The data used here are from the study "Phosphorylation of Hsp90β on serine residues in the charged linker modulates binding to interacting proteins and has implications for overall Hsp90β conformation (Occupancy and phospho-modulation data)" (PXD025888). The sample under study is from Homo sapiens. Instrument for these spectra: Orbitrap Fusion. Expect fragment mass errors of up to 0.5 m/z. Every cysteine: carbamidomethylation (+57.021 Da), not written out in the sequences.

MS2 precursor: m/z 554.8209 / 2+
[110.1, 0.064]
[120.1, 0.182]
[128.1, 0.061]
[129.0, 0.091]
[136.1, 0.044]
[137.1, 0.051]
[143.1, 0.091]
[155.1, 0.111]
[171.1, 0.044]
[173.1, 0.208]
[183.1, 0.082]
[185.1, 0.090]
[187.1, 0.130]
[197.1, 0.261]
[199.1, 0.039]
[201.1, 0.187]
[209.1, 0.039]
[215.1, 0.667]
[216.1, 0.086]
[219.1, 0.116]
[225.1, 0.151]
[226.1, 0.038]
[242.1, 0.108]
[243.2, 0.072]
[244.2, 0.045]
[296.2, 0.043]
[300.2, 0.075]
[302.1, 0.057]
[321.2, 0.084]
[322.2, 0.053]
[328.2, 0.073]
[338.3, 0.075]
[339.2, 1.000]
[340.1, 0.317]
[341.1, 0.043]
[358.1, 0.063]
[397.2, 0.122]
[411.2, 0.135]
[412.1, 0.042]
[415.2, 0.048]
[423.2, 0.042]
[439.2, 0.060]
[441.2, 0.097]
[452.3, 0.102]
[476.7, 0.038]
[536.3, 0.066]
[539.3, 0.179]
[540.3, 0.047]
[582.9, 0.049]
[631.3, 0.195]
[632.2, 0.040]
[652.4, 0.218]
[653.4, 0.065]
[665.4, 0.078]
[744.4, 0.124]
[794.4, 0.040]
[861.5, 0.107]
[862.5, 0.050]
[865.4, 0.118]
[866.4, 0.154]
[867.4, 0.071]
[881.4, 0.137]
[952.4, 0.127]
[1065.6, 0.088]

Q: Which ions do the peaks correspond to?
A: 339.2 is y3, 215.1 is a2, 652.4 is y6, 539.3 is y5, 866.4 is y8, 225.1 is b2-H2O or y2-NH3, 155.1 is y1, 242.1 is y2, 452.3 is y4, 321.2 is y3-H2O, 243.2 is b2, 867.4 is b8, 653.4 is y6 isotope, 358.1 is b3, 439.2 is b4-H2O, 137.1 is y1-H2O, 540.3 is y5 isotope

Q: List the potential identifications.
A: EIDVISIPSK(+8.01) [confident, 99%]

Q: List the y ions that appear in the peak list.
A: y1, y2, y3, y4, y5, y6 and y8.

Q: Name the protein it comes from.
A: Kinesin-like protein KIF2C (KIF2C, Q99661), residues 277 to 286.